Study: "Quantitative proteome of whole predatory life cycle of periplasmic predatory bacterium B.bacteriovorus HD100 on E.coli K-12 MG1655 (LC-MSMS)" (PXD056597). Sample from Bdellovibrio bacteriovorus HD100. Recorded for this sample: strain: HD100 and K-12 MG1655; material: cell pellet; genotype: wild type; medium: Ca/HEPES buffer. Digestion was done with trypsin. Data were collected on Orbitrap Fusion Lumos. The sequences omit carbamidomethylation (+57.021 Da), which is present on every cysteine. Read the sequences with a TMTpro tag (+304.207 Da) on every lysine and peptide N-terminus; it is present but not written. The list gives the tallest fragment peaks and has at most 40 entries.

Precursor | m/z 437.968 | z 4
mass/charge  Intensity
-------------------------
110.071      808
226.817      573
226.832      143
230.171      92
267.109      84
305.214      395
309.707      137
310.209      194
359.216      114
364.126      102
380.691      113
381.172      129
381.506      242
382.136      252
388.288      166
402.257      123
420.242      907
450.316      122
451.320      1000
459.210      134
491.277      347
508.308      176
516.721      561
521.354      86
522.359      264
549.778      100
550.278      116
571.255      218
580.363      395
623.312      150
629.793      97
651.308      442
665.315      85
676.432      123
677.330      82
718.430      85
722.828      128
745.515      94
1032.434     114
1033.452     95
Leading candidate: DACHEDHEK (prob. 99%)
Modifications: only the fixed ones; Formula: C60[13C]14H115N17[15N]4O25S; Cleavages seen: 7 of 8; From protein: Uncharacterized protein (Bd1719, Q6MMB7); Location: 75-83
Labelled peaks: imm H (110.071), int(HE) (267.109), intact tag (305.214), y3 2+ (359.216), int(HED-H2O) (364.126), int(HED) (382.136), b1 (420.242), y1 (451.320), b5 2+ (459.210), b2 (491.277), b6 2+ (516.721), y6 2+ (549.778), y6 2+ M+1 (550.278), y2 (580.363), a3 (623.312), y7 2+ (629.793), b3 (651.308), y8 2+ (665.315), b6 (1032.434)